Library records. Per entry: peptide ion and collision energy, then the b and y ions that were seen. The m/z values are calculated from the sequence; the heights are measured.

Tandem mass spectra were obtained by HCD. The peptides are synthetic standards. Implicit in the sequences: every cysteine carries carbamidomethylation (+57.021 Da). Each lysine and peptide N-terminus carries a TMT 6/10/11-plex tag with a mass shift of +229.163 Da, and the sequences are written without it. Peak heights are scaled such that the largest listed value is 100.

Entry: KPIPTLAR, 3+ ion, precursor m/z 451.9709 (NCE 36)
175.119  60 = y1
246.156  4 = y2
279.174  6 = y5^2+
294.218  63 = b1^2+
342.744  15 = b2^2+
359.240  5 = y3
399.286  59 = b3^2+
447.812  2 = b4^2+
460.288  7 = y4
498.336  66 = b5^2+
554.878  26 = b6^2+
557.341  74 = y5
587.428  16 = b1
590.397  16 = b7^2+
670.425  6 = y6
684.481  1 = b2
767.477  100 = y7
797.565  5 = b3
995.665  3 = b5

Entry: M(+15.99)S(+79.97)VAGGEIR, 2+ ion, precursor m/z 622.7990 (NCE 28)
175.119  27 = y1
288.203  100 = y2
377.206  10 = b1
474.267  5 = y4
531.289  16 = y5
544.204  7 = b2
602.326  25 = y6
701.394  38 = y7
714.310  11 = b4
868.392  4 = y8
957.395  30 = b7
1070.479  8 = b8

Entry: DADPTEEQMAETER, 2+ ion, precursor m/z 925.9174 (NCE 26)
175.119  9 = y1
345.197  9 = b1
405.209  6 = y3
416.234  5 = b2
531.261  100 = b3
534.252  1 = y4
605.289  2 = y5
729.362  2 = b5
736.329  2 = y6
858.404  5 = b6
864.388  5 = y7
987.447  4 = b7
993.431  5 = y8
1115.505  3 = b8
1246.546  3 = b9
1317.583  2 = b10
1320.574  71 = y11
1435.601  4 = y12
1446.626  4 = b11
1506.638  5 = y13
1676.716  3 = b13

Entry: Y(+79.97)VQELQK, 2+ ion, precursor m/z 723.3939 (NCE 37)
376.276  100 = y1
473.200  66 = b1
504.334  51 = y2
572.268  26 = b2
617.418  40 = y3
700.327  31 = b3
746.461  23 = y4
829.369  48 = b4
874.520  22 = y5
942.453  31 = b5
1070.512  18 = b6

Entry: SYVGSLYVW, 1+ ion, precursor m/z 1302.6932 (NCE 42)
205.097  3 = y1
317.202  100 = b1
480.266  94 = b2
579.334  49 = b3
636.355  75 = b4
723.387  76 = b5
836.472  13 = b6
999.535  2 = b7

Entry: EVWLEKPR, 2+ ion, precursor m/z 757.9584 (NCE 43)
175.119  23 = y1
272.172  34 = y2
359.213  100 = b1
458.281  49 = b2
629.430  10 = y3
644.361  23 = b3
757.445  10 = b4
758.472  9 = y4
871.556  3 = y5
886.487  8 = b5
1057.636  4 = y6
1156.704  4 = y7